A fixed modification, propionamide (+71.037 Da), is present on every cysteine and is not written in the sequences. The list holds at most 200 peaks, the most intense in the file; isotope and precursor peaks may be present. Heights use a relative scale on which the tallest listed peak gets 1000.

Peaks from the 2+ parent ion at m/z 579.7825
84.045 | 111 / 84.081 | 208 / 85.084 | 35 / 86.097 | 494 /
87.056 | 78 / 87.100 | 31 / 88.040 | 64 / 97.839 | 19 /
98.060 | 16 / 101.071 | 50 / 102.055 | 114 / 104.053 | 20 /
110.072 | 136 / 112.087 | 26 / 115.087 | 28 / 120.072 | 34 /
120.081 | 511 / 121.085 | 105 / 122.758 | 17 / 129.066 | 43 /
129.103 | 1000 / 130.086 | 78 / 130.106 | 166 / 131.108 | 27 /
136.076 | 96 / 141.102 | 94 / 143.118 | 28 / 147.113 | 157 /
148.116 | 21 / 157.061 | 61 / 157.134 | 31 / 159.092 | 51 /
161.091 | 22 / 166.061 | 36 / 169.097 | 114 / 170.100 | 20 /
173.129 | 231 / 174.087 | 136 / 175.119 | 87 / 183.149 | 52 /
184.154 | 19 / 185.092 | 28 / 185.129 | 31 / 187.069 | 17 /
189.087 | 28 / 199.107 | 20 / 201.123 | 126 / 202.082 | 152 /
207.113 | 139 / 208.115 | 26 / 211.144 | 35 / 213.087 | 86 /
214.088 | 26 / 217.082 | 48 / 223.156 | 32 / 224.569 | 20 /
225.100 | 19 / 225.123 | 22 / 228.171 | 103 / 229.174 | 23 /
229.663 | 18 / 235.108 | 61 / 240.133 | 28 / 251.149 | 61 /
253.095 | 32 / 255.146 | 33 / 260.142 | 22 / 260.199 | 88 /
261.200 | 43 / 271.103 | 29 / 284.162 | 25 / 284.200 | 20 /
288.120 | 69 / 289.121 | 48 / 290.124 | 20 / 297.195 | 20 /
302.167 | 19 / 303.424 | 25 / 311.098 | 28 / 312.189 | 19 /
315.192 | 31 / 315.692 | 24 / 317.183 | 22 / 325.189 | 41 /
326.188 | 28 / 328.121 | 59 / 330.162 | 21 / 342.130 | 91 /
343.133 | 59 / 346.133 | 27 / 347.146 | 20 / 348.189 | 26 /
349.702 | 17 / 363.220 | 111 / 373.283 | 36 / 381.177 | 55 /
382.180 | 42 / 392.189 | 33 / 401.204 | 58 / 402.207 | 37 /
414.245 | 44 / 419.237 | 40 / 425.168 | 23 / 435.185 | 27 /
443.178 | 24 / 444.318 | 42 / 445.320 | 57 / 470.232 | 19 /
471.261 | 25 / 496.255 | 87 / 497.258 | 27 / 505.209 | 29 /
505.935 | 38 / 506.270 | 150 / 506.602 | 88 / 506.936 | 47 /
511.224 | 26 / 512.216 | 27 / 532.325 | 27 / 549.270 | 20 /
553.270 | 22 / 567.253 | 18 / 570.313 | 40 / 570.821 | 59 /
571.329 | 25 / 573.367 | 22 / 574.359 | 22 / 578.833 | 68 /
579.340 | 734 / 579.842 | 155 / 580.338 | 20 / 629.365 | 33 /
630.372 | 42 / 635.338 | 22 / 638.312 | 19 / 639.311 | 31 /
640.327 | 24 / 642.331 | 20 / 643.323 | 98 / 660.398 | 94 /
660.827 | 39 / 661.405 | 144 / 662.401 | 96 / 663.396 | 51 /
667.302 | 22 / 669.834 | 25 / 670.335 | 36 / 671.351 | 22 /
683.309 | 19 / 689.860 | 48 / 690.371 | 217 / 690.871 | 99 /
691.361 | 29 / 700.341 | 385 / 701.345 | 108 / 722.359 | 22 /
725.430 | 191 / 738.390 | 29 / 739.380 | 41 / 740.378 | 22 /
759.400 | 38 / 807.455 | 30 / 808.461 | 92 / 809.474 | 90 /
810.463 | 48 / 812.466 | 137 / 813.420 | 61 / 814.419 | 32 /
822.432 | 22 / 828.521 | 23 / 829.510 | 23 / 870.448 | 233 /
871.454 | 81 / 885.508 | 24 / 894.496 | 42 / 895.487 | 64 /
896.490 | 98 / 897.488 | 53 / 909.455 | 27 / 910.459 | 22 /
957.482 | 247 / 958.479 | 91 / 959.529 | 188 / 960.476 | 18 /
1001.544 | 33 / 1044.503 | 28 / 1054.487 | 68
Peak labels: y1 at 175.12 | y4 at 496.26 | y5 at 643.32 | y6 at 700.34 | y7 at 813.42 | y8 at 870.45 | y9 at 957.48 | y10 at 1044.50 | b2 at 202.08 | b4 at 346.13 | y3-NH3 at 392.19 | y6-NH3 at 683.31 | y9-H2O(2+) at 470.23 | b3-H2O at 271.10 | b4-H2O at 328.12 | a1 at 87.06 | a2 at 174.09 | imm. L/I at 86.10 | imm. R-NH3 at 112.09 | imm. F at 120.08 | imm. L/I 13C at 87.10 | imm. F 13C at 121.09 | y4 13C at 497.26 | y6 13C at 701.35 | y7 13C at 814.42 | y8 13C at 871.45 | y9 13C at 958.48
Assignment: NSSGLGFSFSR (99%)
Mods: none; Elemental formula: C50H75N15O17; Error: +3.4 ppm; Residues the ladder does not order: S8-S10

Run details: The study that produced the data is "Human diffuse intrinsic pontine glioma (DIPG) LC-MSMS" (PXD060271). Source organism: Homo sapiens. Digest: trypsin. Instrument: Q Exactive HF; fragmentation: HCD.